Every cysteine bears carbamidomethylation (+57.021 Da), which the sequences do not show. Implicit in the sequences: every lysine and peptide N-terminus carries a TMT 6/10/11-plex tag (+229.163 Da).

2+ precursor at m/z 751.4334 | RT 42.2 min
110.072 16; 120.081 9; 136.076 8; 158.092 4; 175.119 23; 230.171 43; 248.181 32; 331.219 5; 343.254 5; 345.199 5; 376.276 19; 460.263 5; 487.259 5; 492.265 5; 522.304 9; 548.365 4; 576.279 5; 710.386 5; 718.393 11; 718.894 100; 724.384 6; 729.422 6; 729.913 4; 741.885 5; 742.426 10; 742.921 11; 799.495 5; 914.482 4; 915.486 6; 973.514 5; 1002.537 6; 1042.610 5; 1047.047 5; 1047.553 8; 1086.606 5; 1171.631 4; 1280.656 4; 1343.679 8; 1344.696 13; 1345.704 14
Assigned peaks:
- y1 +R, 175.119
- y9, 1042.610
- y10 +E, 1171.631
- b1 +T, 331.219
- b2 +E, 460.263
- b7, 973.514
- b8 +L, 1086.606
- y1-NH3, 158.092
- p-H2O++, 742.426
- p-NH3++, 742.921
- intact tag, 230.171
Interpretation: TENTLNALLQR (firm, 99%)
Mods: only the fixed ones
Elemental formula: C61[13C]4H113N18[15N]O21
Calculated mass: 1500.8463 Da
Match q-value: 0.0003
From protein: Neuronal pentraxin-2 (Nptx2, P97738)
Residues: 199-209
Organism: Rattus norvegicus

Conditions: The sample comes from Rattus norvegicus. Sample conditions: material: adenohypophysis; multiplexed conditions: negative control and GnRH (gonadorelin) treated. enzyme=trypsin. Fragmentation by HCD; spectra measured on Q Exactive HF.